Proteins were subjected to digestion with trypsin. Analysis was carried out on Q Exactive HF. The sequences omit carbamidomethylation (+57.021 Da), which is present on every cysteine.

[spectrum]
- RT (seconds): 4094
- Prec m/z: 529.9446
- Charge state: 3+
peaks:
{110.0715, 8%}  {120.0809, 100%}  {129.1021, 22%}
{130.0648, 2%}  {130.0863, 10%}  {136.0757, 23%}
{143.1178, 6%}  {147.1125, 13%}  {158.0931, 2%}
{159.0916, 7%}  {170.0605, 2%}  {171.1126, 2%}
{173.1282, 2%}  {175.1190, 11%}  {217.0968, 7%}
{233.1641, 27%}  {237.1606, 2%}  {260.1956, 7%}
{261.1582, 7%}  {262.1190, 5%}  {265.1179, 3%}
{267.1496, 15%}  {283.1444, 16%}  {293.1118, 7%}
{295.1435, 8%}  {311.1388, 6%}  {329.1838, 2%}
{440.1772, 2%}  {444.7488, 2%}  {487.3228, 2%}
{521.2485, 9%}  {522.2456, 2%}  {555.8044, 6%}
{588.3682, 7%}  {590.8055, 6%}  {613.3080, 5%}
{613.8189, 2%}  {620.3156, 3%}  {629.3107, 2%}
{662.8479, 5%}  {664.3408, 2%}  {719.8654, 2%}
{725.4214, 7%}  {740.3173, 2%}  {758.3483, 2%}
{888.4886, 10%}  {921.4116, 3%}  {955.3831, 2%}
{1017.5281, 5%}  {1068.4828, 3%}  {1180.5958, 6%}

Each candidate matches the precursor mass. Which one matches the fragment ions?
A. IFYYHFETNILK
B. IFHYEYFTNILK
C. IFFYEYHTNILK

C, IFFYEYHTNILK. For the b and y ions, the match counts are 6 for A, 6 for B and 12 for C.

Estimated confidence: 0.99
Explained peaks: Imm-F at 120.0809, a2 at 233.1641, Imm-Y at 136.0757, y1-H2O at 129.1021, internal FY-CO at 283.1444, internal FF-CO at 267.1496, y1 at 147.1125, y1-NH3 at 130.0863, y7 at 888.4886, Imm-H at 110.0715, internal FF at 295.1435, y2 at 260.1956, b2 at 261.1582, y5 at 588.3682, y6 at 725.4214, internal YE at 293.1118, y9 at 1180.5958, internal FY at 311.1388, y9++ at 590.8055, y8 at 1017.5281, internal YE-CO at 265.1179, y4 at 487.3228, internal FYE at 440.1772, y7++ at 444.7488, y10++ at 664.3408